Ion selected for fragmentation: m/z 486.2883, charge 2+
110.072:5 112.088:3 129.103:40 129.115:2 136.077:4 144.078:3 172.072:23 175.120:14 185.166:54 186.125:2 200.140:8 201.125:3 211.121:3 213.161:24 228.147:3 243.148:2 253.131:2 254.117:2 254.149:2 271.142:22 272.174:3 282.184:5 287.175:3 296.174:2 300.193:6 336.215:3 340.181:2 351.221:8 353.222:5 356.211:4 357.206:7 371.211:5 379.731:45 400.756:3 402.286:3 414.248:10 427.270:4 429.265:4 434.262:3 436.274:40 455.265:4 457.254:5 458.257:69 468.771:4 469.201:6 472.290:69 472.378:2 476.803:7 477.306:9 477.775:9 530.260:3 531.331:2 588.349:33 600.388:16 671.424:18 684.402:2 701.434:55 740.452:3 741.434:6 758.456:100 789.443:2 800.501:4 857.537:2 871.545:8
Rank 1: NGVLGEKVR
Estimated confidence: 0.99
Other contenders: nothing close
Chemical formula: C41H74N14O13
Cleavages seen: 7 of 8
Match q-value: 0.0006
Source protein: Cobalamin B12-binding domain protein (DEACI_0850, A0A8S0W202)
Protein positions: 388-396
Residues the ladder does not order: K7-V8
Interpreted peaks: 175.120 y1 +R; 402.286 y3 +KV; 531.331 y4 +E; 588.349 y5 +G; 701.434 y6 +L; 351.221 y6++; 800.501 y7 +V; 400.756 y7++; 857.537 y8 +G; 429.265 y8++; 172.072 b2 +NG; 271.142 b3 +V; 684.402 y6-NH3; 253.131 b3-H2O; 254.117 b3-NH3; 144.078 a2; 243.148 a3; 477.775 precursor-NH3++; 112.088 imm R-NH3; 129.115 imm R
Probable second peptide in the scan: VLSAKPLSR/2 at m/z 485.81, with 213.161 b2; 300.193 b3; 472.290 y4; 600.388 y5; 671.424 y6; 758.456 y7; 871.545 y8

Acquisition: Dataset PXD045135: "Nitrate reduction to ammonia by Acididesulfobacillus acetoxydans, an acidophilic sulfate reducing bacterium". The sample analysed here came from Acididesulfobacillus acetoxydans. The sample was digested using trypsin. Mass spectrometer: Orbitrap Exploris 480. Fragmentation method: HCD.